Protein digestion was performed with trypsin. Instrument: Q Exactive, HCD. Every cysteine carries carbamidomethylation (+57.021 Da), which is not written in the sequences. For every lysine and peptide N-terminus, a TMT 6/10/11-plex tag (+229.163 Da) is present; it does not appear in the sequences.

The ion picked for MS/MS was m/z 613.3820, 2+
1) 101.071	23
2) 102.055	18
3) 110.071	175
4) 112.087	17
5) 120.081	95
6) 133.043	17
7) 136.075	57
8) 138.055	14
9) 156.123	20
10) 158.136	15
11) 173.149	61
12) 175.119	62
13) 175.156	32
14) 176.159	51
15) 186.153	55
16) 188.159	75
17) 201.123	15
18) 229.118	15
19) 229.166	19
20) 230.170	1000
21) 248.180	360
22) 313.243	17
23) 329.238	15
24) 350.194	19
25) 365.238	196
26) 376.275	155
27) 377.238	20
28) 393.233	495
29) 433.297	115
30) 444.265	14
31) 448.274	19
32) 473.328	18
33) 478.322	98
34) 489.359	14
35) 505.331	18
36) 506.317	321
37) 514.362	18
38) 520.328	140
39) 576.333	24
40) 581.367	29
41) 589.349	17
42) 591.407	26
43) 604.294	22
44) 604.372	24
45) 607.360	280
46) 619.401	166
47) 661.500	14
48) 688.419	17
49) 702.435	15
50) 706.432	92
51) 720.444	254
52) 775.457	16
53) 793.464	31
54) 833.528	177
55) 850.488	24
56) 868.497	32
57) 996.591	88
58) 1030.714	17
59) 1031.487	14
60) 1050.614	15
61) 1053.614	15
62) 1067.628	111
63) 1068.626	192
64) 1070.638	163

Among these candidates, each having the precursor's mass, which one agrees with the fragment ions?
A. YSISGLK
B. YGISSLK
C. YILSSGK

Answer: C, YILSSGK.

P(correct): 99%
Annotation:
- 136.075: Y immonium
- 201.123: internal LS
- 230.170: whole tag
- 365.238: a1
- 376.275: y1
- 393.233: b1
- 433.297: y2
- 478.322: a2
- 506.317: b2
- 520.328: y3
- 589.349: y4-H2O
- 591.407: a3
- 604.372: p-H2O²⁺
- 607.360: y4
- 619.401: b3
- 688.419: b4-H2O
- 702.435: y5-H2O
- 706.432: b4
- 720.444: y5
- 775.457: b5-H2O
- 793.464: b5
- 833.528: y6
- 850.488: b6